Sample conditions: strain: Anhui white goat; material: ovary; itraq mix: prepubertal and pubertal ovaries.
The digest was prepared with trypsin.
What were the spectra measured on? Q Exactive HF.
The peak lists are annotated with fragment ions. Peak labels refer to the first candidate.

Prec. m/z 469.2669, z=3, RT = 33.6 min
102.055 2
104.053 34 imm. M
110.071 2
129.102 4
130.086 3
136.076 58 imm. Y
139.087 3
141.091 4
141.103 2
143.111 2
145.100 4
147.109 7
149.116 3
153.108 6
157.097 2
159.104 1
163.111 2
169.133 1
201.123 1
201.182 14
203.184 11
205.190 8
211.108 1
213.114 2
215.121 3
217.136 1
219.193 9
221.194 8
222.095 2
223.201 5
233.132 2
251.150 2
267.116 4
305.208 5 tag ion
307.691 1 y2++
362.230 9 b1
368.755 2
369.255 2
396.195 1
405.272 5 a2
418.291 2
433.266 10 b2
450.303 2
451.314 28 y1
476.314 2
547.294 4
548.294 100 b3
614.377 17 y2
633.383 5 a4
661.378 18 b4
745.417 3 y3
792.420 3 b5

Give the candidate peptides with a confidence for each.
[iTRAQ8plex]-GADIMYK[iTRAQ8plex]
Match confidence: very high, 99%

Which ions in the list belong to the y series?
y1, y2 and y3.

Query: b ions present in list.
b1, b2, b3, b4 and b5.

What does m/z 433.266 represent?
m/z 433.266 is identified as b2, representing the first 2 residues (GA), charge 1+.